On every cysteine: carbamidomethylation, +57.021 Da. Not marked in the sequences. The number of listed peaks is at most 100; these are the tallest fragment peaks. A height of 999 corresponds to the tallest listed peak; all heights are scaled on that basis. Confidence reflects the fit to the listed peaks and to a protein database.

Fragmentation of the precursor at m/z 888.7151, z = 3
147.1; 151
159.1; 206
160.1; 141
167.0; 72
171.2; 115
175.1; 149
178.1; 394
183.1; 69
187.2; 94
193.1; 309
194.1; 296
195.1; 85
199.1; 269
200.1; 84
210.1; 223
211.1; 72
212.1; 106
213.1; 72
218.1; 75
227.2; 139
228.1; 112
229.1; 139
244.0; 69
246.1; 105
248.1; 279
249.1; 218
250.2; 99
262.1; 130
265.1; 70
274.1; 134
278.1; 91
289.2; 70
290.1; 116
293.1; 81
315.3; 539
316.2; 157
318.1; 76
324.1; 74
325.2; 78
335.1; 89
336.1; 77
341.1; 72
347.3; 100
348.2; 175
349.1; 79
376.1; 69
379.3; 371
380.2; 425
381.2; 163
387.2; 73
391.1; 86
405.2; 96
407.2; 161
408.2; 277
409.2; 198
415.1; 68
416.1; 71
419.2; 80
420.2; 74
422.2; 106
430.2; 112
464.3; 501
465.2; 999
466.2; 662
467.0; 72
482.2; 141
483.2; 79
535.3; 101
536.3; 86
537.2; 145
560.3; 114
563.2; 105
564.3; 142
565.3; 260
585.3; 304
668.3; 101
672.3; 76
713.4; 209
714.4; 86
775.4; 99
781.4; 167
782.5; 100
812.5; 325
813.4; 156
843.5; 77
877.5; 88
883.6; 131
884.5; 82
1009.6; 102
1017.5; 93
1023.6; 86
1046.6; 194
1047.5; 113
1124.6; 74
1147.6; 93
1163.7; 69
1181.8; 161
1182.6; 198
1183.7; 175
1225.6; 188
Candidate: NDDHWIIDTDYETYAVQYSCR
Reliability: 99%
Alternatives: none
Calculated mass: 2663.1234 Da; Precursor error: +0.0 ppm; Share of listed intensity explained: 31%; Bonds covered: 14 of 20; Measured neutral mass: 2663.123 Da; Cleavage: one end was not made by the enzyme; Residues whose order the peaks leave open: N1-H4, I7-D8, T9-D10, Y11-E12
Matched peaks:
175.1,y1
335.1,y2
422.2,y3
585.3,y4
713.4,y5
812.5,y6
883.6,y7
1046.6,y8
1147.6,y9
482.2,b4
668.3,b5
781.4,b6
1009.6,b8
1225.6,b10
318.1,y2-NH3
405.2,y3-NH3
212.1,b2-H2O
464.3,b4-H2O
465.2,b4-NH3
159.1,imm. W
714.4,y5 iso1
782.5,b6 iso1
813.4,y6 iso1
884.5,y7 iso1
1047.5,y8 iso1

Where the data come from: Enzymatic digestion was performed using trypsin. These are HCD spectra. Fragments were measured at unit resolution, so match them within 0.5 m/z.